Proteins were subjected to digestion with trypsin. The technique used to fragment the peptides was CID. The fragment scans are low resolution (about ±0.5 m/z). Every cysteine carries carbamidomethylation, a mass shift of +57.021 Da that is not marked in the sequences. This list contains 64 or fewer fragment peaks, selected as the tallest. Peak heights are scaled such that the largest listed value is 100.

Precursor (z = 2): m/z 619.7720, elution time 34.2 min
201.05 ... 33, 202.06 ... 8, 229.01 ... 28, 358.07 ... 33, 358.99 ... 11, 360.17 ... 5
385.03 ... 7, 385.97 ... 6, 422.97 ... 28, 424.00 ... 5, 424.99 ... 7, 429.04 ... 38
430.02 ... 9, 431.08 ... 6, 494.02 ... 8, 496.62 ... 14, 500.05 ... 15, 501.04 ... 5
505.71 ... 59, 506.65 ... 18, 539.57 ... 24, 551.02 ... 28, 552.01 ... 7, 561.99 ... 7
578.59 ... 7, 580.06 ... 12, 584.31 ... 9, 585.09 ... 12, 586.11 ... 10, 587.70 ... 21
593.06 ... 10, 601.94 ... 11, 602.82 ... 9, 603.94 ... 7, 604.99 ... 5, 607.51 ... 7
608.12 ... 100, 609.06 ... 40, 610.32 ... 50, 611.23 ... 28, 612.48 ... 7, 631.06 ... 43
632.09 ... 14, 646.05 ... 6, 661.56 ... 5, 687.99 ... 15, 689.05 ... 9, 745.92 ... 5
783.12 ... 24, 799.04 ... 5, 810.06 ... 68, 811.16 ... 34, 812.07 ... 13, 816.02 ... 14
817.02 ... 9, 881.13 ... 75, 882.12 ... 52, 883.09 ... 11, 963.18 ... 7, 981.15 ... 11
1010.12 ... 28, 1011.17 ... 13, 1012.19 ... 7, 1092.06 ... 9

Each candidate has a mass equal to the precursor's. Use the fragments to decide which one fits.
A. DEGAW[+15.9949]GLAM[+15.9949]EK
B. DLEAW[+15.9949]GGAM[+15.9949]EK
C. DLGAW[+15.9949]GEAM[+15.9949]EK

Result: B, DLEAW[+15.9949]GGAM[+15.9949]EK.

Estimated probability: 90%
Ion assignments: y3 422.97 | y4 494.02 | y5 551.02 | y6 608.12 | y7 810.06 | y8 881.13 | y9 1010.12 | y9^2 505.71 | y10^2 561.99 | b2 229.01 | b3 358.07 | b4 429.04 | b5 631.06 | b6 687.99 | b8 816.02 | b9 963.18 | b10 1092.06 | a2 201.05 | prec-18^2 610.32 | b3 13C 358.99 | y3 13C 424.00 | b4 13C 430.02 | y5 13C 552.01 | y6 13C 609.06 | b5 13C 632.09 | b6 13C 689.05 | y7 13C 811.16 | b8 13C 817.02 | y8 13C 882.12 | y9 13C 1011.17